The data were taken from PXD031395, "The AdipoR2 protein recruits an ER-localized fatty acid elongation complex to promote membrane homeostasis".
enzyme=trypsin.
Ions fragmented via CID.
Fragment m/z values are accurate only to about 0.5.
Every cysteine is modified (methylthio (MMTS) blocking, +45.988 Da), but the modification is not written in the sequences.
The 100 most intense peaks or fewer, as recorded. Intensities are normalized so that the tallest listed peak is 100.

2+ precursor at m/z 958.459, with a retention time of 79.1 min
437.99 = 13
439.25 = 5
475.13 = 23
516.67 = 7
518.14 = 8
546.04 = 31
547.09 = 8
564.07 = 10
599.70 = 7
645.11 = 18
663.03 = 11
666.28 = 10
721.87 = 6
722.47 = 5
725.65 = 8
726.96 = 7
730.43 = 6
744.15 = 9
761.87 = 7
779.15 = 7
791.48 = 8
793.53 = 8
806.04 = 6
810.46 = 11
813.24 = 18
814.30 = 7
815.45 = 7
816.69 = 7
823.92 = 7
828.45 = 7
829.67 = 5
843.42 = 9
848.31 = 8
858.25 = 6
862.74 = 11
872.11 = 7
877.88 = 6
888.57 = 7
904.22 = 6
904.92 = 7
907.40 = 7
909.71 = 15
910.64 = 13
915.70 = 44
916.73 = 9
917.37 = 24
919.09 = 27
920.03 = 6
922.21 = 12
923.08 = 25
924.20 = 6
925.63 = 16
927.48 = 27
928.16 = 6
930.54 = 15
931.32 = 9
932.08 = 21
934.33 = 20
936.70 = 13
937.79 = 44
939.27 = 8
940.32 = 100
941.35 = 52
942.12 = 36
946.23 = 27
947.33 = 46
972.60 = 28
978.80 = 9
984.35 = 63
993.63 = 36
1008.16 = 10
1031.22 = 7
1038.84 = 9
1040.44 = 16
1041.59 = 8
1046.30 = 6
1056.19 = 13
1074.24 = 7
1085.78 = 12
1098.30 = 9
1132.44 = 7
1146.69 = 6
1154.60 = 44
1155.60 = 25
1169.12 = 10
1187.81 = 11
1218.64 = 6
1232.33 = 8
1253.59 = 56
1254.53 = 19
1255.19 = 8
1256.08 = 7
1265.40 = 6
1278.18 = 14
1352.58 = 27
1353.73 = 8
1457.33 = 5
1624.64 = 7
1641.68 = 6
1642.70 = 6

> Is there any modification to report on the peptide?
Yes, this peptide has oxidation on M3.

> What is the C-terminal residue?
Lysine (K)

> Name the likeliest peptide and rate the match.
ETM(+15.99)DAVVNNIFDLYAGK - fairly high, 95%

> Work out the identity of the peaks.
437.99 → y(4)
666.28 → y(6)
813.24 → y(7)
1040.44 → y(9)
1154.60 → y(10)
1253.59 → y(11)
1352.58 → y(12)
843.42 → y(15)^2
564.07 → b(5)
663.03 → b(6)
1641.68 → b(14)
475.13 → b(4)-18
546.04 → b(5)-18
645.11 → b(6)-18
744.15 → b(7)-18
858.25 → b(8)-18
1624.64 → b(14)-17
848.31 → a(8)
547.09 → b(5)-18 iso1
814.30 → y(7) iso1
1041.59 → y(9) iso1
1155.60 → y(10) iso1
1254.53 → y(11) iso1
1353.73 → y(12) iso1
1642.70 → b(14) iso1

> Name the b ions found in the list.
b5, b6 and b14.

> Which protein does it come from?
T-complex protein 1 subunit theta (cct-8, Q9N358, Caenorhabditis elegans), residues 486 to 502.

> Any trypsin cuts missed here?
There are none.

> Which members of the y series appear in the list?
y4, y6, y7, y9, y10, y11, y12 and y15.